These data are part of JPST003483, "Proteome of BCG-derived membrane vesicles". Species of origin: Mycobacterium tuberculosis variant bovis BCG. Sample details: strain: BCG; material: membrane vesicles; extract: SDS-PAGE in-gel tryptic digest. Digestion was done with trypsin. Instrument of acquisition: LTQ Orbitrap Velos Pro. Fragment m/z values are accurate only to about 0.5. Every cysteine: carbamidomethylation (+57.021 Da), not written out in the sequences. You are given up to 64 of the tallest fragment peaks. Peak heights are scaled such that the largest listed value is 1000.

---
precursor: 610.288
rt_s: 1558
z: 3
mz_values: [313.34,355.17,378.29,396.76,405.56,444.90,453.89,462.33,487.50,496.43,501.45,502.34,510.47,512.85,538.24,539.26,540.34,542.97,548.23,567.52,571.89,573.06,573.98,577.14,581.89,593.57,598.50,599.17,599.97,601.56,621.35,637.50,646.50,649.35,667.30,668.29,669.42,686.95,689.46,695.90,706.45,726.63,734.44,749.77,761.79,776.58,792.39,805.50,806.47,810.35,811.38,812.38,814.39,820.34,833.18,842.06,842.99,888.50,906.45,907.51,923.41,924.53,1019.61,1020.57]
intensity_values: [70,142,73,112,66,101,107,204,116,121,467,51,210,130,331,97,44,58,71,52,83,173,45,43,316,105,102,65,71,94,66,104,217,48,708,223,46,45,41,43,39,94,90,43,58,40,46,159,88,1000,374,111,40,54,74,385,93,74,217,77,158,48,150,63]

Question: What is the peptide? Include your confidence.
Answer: LAKEYEATLE(+14.02)ECCAK
ID confidence: good
Competing matches: nothing close

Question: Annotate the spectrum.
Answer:
y3+	378.29
y4+	538.24
y5+	667.30
y6+	810.35
y7+	923.41
y7++	462.33
y8++	512.85
y9++	548.23
b3+	313.34
b6+	734.44
b7+	805.50
b8+	906.45
b8++	453.89
b9+	1019.61
b9++	510.47
b10++	581.89
b11++	646.50
b12++	726.63
b14++	842.06
y5-H2O+	649.35
y6-H2O+	792.39
b8-H2O+	888.50
b8-H2O++	444.90
b9-H2O++	501.45
b11-H2O++	637.50
a6+	706.45
b10-H2O++ or y14+++	573.06
y4+ isotope	539.26
y5+ isotope	668.29
y6+ isotope	811.38
b8+ isotope	907.51
y7+ isotope	924.53
b9+ isotope	1020.57

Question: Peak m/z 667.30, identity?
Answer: Identity of m/z 667.30: y5+ - the last 5 residues (ECCAK), charge 1+.

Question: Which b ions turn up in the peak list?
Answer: b3, b6, b7, b8, b9, b10, b11, b12 and b14.

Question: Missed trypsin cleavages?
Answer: missed=1; after K3.

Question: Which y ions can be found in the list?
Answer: y3, y4, y5, y6, y7, y8 and y9.